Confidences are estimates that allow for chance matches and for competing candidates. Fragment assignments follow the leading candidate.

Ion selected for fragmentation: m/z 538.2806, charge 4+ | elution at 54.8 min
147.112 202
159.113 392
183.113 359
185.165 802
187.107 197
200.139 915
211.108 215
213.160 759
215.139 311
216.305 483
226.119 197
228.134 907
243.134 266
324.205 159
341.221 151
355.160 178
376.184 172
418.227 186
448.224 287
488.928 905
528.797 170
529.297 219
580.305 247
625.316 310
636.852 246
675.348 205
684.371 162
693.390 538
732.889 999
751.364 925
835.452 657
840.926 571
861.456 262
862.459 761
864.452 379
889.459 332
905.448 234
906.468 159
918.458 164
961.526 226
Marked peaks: 625.316 (y6), 835.452 (y8 +PI), 418.227 (y8^2), 732.889 (y13^2), 488.928 (y13^3), 840.926 (y15^2 +SE), 905.448 (y16^2 +E), 228.134 (b2 +IN), 341.221 (b3 +L), 211.108 (b2-NH3), 200.139 (a2), 215.139 (int(LE-CO)), 226.119 (int(PQ)), 243.134 (int(LE)), 355.160 (int(EPQ))
Assignment: INLESEPQEFKPIGAAHNR
How sure: 90%
Other possibilities: none
Mods: none; Theoretical neutral mass: 2149.0916 Da; Share of listed intensity explained: 44%; From protein: PDZ and LIM domain protein 3 (PDLIM3, Q3SYZ8); Protein's organism: Bos taurus; Precursor neutral mass: 2149.093 Da

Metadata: Taxon: Bos taurus. Proteolysis: trypsin. Spectra were recorded on Q Exactive using HCD fragmentation.